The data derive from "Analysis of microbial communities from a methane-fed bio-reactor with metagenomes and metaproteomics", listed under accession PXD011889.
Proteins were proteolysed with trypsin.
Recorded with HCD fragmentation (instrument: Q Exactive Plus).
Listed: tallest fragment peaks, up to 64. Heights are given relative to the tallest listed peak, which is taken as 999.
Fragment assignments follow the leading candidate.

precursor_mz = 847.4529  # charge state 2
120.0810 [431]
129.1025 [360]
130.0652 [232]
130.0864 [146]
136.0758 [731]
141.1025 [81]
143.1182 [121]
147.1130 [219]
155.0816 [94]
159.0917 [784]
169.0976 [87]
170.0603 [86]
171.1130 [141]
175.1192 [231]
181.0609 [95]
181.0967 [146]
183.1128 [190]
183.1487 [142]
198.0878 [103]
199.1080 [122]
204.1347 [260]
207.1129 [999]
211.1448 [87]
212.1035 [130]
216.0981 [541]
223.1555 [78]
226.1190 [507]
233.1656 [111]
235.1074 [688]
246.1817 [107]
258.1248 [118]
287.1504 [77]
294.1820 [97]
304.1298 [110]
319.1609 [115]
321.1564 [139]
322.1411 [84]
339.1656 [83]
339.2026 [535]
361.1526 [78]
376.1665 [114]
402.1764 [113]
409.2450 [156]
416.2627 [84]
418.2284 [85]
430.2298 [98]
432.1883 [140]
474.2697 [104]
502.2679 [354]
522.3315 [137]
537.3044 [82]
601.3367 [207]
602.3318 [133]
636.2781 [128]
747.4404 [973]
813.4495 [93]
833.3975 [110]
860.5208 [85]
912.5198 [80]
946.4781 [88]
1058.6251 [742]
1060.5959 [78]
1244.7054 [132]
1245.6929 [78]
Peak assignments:
120.0810 imm(F)
129.1025 y1-H2O+
130.0864 y1-NH3+
136.0758 imm(Y)
147.1130 y1+
159.0917 imm(W)
246.1817 y2+
339.2026 IPQ internal
409.2450 y3+
432.1883 b4-H2O+
502.2679 PQLY internal
522.3315 y4+
537.3044 PTIPQ internal
601.3367 PQLYV internal
636.2781 b5+
747.4404 y6+
860.5208 y7+
1058.6251 y9+
1244.7054 y10+
Sequences that fit:
- TFSNWPTIPQLYVK (confidence 99%)
Elemental formula: C82H120N18O21; Bonds covered: 8 of 13; Protein: Glutaredoxin (grlA, A0A9W6GQR8); Precursor neutral mass: 1692.891 Da; Stretches of unproven order: T1-N4, P6-T7, P9-Q10